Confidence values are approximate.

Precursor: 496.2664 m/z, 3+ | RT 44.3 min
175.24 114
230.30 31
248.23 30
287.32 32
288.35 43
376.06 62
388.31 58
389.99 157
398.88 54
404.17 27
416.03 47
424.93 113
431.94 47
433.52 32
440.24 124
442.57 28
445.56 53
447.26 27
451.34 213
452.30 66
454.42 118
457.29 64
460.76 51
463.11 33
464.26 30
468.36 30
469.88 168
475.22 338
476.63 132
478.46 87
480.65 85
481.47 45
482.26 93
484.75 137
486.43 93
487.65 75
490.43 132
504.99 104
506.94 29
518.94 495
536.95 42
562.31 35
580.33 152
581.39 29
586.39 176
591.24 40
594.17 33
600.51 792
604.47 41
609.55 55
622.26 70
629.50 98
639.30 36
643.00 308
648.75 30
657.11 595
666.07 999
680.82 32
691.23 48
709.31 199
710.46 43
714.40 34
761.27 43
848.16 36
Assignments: [(175.24, "y1 +R"), (288.35, "y2 +I"), (451.34, "y3 +Y"), (580.33, "y4 +E"), (709.31, "y5 +E"), (506.94, "y7^2 +FR"), (388.31, "b2 +[TMT6plex]-SA"), (475.22, "b3 +S"), (622.26, "b4 +F"), (389.99, "b5^2 +R"), (454.42, "b6^2 +E"), (518.94, "b7^2 +E"), (600.51, "b8^2 +Y"), (657.11, "b9^2 +I"), (562.31, "y4-18"), (457.29, "b3-18"), (447.26, "a3"), (490.43, "precursor-18^3"), (452.30, "y3 isotope"), (581.39, "y4 isotope"), (710.46, "y5 isotope")]
Proposed sequence: [TMT6plex]-SASFREEYIR
Confidence: very strong
Alternative assignments: none
Modifications: a TMT 6/10/11-plex tag on the N-terminus | Monoisotopic mass: 1485.7779 Da | Cleavages seen: 8 of 9 | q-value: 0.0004 | Protein's organism: Homo sapiens | Measured neutral mass: 1485.777 Da | Residues whose order the peaks leave open: S1-A2

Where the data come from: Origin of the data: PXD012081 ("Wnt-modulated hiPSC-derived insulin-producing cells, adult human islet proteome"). Origin (species): Homo sapiens. Cells and islets lysed, FASP digestion, TMT 11-plex labelling, offline basic pH reversed-phase fractionation into 12 fractions; nanoLC (Accucore C18, 2.5 h gradient) on Orbitrap Fusion with multi-notch SPS-MS3 quantification. Sample conditions: run type: fraction series; material: hiPSC-derived pancreatic endocrine cells and adult pancreatic islets (mixed in TMT pool); extract: basic pH reversed-phase peptide fraction. The peptides result from digestion with trypsin. Data were collected with CID fragmentation on Orbitrap Fusion. Expect fragment mass errors of up to 0.5 m/z.